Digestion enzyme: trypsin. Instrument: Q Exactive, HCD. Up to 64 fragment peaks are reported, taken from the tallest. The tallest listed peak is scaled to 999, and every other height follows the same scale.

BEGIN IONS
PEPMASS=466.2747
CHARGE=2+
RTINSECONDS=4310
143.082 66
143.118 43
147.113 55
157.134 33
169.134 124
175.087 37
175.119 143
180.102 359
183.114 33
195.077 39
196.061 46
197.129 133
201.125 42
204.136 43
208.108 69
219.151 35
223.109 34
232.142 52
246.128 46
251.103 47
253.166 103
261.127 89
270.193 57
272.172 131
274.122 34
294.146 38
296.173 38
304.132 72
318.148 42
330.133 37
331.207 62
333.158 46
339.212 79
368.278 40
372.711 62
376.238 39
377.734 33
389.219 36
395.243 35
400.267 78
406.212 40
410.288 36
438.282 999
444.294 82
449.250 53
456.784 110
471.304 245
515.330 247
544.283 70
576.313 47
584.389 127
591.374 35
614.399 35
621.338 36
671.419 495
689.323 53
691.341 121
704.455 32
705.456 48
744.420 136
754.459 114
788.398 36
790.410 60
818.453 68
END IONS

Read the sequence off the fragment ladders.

At charge 2+, a precursor m/z of 466.2747 gives a neutral mass of 930.535 Da.

From a start of water plus a proton (19.018), the y ions read from the C-terminal end:
y1 175.119: +156.101 = R
y2 232.142: +57.023 = G
y3 331.207: +99.065 = V
y4 444.294: +113.087 = L/I
y5 515.330: +71.036 = A
y6 614.399: +99.069 = V
y7 671.419: +57.020 = G
y8 818.453: +147.034 = M(+15.99)
What remains between the final y ion and the whole peptide (MH+)? 113.09 = L/I

Starting from a proton (1.007), the b series reads from the N-terminus:
b2 261.127: +260.120 = a gap that fits L/I + M(+15.99), or P + Y (order open)
b3 318.148: +57.021 = G

Calculated mass 930.532 Da; matched peptide IM[Oxidation]GVALVGR. The steps do not tell L from I, so the letters chosen there are not shown by the ladders.

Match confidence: 99%
Marked peaks:
- 175.119: y1
- 197.129: b2-CH4SO
- 232.142: y2
- 261.127: b2
- 304.132: int M[Oxidation]GV
- 318.148: b3
- 331.207: y3
- 444.294: y4
- 515.330: y5
- 614.399: y6
- 671.419: y7
- 754.459: y8-CH4SO
- 818.453: y8